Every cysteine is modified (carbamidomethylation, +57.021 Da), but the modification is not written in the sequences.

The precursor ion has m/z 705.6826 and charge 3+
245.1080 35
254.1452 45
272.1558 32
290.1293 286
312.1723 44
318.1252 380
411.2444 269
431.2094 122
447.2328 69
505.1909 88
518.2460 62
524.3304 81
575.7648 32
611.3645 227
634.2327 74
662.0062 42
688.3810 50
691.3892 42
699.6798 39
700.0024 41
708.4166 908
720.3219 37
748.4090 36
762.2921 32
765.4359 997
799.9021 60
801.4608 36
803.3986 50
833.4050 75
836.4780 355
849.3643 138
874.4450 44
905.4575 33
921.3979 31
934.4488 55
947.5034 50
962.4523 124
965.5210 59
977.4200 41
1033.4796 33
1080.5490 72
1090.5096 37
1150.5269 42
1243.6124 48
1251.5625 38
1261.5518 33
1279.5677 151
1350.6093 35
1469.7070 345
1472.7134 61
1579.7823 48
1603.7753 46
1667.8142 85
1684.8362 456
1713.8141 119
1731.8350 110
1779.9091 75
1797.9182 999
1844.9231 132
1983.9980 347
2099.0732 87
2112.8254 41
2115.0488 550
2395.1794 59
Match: MWISKPEYDEAGPSIVHR, confident
Modified residues: none | Calculated mass: 2114.0255 Da | Precursor error: +0.2 ppm | Share of listed intensity explained: 82% | Cleavages seen: 14 of 17 | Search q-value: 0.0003 | Neutral mass: 2114.026 Da | Termini: one end was not made by the enzyme | Stretches of unproven order: P6-E7, V16-R18
Identified fragments:
1797.9182 y16
765.4359 y7
708.4166 y6
2115.0488 prec
1684.8362 y15
318.1252 b2
836.4780 y8
1983.9980 y17
1469.7070 y13
290.1293 a2
411.2444 y3
611.3645 y5
1279.5677 b10
962.4523 b17-17^2+
431.2094 b3
505.1909 PEYD internal
1667.8142 y15-17
524.3304 y4
1779.9091 y16-18
634.2327 PEYDE internal
1080.5490 y10
518.2460 b4
965.5210 y9
947.5034 y9-18
1243.6124 y11
1579.7823 y14-18
662.0062 y17^3+
691.3892 y6-17
1150.5269 b9
700.0024 prec-17^3+
699.6798 prec-18^3+
748.4090 y7-17
1350.6093 b11
1261.5518 b10-18
575.7648 b9^2+

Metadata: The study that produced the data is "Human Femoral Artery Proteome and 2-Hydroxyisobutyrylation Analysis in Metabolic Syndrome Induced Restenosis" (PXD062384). Sample: Homo sapiens. Protein cleavage by trypsin. Instrument of acquisition: timsTOF Pro. Multiply charged fragments may be listed at their singly charged m/z, since the data were charge-deconvoluted.